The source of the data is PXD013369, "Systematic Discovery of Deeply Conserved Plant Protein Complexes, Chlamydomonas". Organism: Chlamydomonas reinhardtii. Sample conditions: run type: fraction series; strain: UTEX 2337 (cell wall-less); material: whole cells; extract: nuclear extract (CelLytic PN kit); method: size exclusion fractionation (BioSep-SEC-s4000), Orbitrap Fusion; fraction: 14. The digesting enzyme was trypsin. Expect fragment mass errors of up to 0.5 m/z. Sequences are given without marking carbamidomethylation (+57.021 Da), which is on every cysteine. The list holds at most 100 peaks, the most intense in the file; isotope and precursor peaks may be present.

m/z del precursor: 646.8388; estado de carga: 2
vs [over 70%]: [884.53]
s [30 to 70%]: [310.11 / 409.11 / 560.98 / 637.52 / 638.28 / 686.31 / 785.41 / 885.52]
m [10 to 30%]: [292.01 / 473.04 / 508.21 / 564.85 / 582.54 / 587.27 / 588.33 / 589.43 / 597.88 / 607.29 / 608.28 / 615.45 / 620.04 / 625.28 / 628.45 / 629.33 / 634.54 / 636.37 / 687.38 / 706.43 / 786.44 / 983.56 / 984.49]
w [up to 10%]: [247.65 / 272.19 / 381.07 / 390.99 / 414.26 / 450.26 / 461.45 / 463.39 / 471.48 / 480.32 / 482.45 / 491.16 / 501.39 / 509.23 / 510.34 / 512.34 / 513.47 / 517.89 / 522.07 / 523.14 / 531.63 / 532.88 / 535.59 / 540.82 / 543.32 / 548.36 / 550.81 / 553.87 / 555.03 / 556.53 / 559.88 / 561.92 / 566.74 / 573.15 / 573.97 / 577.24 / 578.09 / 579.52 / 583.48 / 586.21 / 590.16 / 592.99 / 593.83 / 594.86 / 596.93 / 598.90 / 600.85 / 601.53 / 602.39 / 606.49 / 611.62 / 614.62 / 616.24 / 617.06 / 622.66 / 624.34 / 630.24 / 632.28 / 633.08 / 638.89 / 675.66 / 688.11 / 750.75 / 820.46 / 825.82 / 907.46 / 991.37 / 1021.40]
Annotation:
- 272.19: y2 +PR
- 587.27: y5 +NSN
- 686.31: y6 +V
- 785.41: y7 +V
- 884.53: y8 +V
- 983.56: y9 +V
- 560.98: y10²⁺ +H
- 310.11: b3 +DGH
- 409.11: b4 +V
- 508.21: b5 +V
- 607.29: b6 +V
- 706.43: b7 +V
- 820.46: b8 +N
- 907.46: b9 +S
- 1021.40: b10 +N
- 292.01: b3-H2O
- 480.32: a5
- 589.43: y11²⁺ or b6-H2O
- 637.52: prec-H2O²⁺
- 509.23: b5 iso1
- 588.33: y5 iso1
- 608.28: b6 iso1
- 687.38: y6 iso1
- 786.44: y7 iso1
- 885.52: y8 iso1
- 984.49: y9 iso1
First choice: DGHVVVVNSNPR
P(correct): 99%
Chemical formula: C54H89N19O18; Precursor mass error: -0.2 ppm; Bond coverage: 9 of 11; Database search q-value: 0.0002; Protein's organism: Chlamydomonas reinhardtii; Residues the ladder does not order: D1-G2, P11-R12